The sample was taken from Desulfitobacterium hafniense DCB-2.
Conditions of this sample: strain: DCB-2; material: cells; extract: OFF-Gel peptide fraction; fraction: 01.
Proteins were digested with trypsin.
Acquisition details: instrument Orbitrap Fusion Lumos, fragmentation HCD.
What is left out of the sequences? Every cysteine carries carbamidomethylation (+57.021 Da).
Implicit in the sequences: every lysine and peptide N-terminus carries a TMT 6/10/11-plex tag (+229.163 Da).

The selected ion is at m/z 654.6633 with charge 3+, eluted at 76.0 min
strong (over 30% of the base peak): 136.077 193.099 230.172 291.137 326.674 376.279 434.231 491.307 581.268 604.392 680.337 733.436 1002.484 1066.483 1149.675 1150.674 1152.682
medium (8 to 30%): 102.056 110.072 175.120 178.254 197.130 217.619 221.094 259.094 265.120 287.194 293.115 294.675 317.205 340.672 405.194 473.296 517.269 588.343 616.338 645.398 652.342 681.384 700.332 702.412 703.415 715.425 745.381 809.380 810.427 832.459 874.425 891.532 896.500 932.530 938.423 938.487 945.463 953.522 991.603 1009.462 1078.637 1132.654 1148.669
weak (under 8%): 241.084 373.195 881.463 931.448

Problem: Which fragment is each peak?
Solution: y1 = 376.28; y2 = 491.31; y3 = 604.39; y4 = 733.44; y5 = 896.50; y6 = 953.52; b1 = 287.19; b2 = 434.23; b3 = 581.27; b4 = 680.34; b5 = 809.38; b6 = 938.42; b7 = 1009.46; b8 = 1066.48; y2-H2O = 473.30; y4-H2O = 715.43; b3-CH4SO = 517.27; b4-CH4SO = 616.34; b5-CH4SO = 745.38; b6-CH4SO = 874.43; b7-CH4SO = 945.46; b8-CH4SO = 1002.48; a4 = 652.34; GY-CO internal = 193.10; GY internal = 221.09; EE-H2O internal = 241.08; EE internal = 259.09; YE-CO internal = 265.12; YE internal = 293.12; Imm-E = 102.06; Imm-Y = 136.08; cleaved tag = 230.17

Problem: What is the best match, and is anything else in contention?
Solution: GM(ox)M(ox)VEEAGYELDK
Match probability: 0.99